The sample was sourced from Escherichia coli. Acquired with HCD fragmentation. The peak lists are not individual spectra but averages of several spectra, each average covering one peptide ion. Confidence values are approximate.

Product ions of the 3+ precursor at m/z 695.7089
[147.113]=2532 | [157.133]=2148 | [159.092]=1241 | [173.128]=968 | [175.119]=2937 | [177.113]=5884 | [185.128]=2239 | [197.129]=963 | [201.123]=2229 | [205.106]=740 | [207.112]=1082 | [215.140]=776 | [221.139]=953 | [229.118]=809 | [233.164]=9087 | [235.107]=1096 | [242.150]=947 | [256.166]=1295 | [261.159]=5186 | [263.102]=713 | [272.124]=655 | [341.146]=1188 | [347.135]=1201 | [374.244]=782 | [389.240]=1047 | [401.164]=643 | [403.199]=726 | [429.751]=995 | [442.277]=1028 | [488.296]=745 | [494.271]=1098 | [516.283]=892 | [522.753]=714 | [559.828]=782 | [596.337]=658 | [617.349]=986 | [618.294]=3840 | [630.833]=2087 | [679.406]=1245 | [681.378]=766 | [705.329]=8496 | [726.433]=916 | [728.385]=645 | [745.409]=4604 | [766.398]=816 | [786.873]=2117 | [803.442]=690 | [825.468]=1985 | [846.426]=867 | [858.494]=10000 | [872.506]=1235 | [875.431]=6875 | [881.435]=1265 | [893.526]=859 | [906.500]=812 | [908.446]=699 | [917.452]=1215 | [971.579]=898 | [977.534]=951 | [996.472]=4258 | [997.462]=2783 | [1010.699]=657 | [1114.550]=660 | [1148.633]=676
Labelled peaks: y_1 +R at 175.119, y_7 at 618.294, y_8 +S at 705.329, y_10 +GI at 875.431, b_2 +AI at 185.128, b_3 +A at 256.166, b_4 +M(+15.99) at 403.199, b_5 +L at 516.283, y_16-NH3^2+ at 728.385, a_2 at 157.133, a_5 at 488.296, PILTGN internal at 596.337
Sequence: AIAM(+15.99)LPILTGNVGISGGNSGAR [90%]
Chemical formula: C88H153N27O29S
Theoretical neutral mass: 2084.1048 Da
Cleavages seen: 8 of 21
Order taken from the database: A1-I2, P6-V12, G13-I14, G16-A21